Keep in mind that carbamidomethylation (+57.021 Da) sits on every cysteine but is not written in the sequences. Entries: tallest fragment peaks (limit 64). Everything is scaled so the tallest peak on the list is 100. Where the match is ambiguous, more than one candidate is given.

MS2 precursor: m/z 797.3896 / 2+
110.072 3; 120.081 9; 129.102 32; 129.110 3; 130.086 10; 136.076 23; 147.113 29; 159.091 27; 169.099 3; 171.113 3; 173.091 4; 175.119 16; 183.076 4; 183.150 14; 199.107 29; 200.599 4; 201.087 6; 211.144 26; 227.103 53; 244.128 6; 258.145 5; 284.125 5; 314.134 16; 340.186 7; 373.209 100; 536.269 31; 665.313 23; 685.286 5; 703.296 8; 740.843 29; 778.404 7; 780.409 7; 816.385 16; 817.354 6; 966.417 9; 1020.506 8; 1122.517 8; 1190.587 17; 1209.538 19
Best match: LPESM(+15.99)ELIEYPEK
Match confidence: 99%
Competing matches: none in contention
Mods: oxidation on M5
Precursor error: +0.2 ppm
Intensity explained: 76%
Cleavages seen: 9 of 12
Protein: RRM domain-containing protein (PANT1444_LOCUS9692, A0A7S0EJT3)
Taxon: Phaeocystis antarctica
Precursor neutral mass: 1592.765 Da
Order not fixed by the main ion series: S4-E6, P11-E12
Peaks accounted for: 129.102 -> y1-H2O, 130.086 -> y1-NH3, 136.076 -> immonium Y, 147.113 -> y1, 183.150 -> a2, 199.107 -> int PE-CO, 211.144 -> b2, 227.103 -> int PE, 258.145 -> y2-H2O, 314.134 -> int PES, 340.186 -> b3, 373.209 -> y3, 536.269 -> y4, 665.313 -> y5, 685.286 -> b6-H2O, 703.296 -> b6, 740.843 -> y12(2+), 778.404 -> y6, 816.385 -> b7, 1190.587 -> y10-CH4SO

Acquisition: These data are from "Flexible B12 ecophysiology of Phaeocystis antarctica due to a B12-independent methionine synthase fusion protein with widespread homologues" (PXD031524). The sample was obtained from Phaeocystis antarctica. The protease used was trypsin. Acquisition was done on Q Exactive.